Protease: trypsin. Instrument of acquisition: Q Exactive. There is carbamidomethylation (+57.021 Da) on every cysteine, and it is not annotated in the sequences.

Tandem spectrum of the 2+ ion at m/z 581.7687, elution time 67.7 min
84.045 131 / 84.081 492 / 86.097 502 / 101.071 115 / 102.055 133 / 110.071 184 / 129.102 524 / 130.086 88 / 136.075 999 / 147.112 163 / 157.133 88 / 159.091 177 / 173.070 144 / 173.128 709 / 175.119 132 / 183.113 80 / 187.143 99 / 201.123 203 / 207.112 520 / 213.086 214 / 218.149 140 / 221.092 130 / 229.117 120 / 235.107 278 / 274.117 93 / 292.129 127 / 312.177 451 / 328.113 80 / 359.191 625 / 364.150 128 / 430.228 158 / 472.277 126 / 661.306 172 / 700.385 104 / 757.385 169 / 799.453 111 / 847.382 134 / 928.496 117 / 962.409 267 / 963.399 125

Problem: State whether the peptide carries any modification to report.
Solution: Modifications to report: none.

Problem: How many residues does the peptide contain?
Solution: 9 residues long.

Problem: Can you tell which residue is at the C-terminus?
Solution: Arginine (R)

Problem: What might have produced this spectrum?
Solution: TVDWSFDHR
Certainty: 99%

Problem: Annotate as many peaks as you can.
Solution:
- 175.12: y1
- 312.18: y2
- 661.31: y5
- 847.38: y6
- 962.41: y7
- 201.12: b2
- 183.11: b2-H2O
- 173.13: a2
- 110.07: imm. H
- 159.09: imm. W

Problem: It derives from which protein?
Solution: Protein disulfide-isomerase (MEDL_18638, A0A8S3RB33), residues 393 to 401.

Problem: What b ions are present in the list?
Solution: b2.

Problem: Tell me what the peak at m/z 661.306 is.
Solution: That peak, m/z 661.306, is y5: the last 5 residues (SFDHR), charge 1+.

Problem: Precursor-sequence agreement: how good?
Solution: Error in ppm: +2.2 (calculated m/z 581.7674).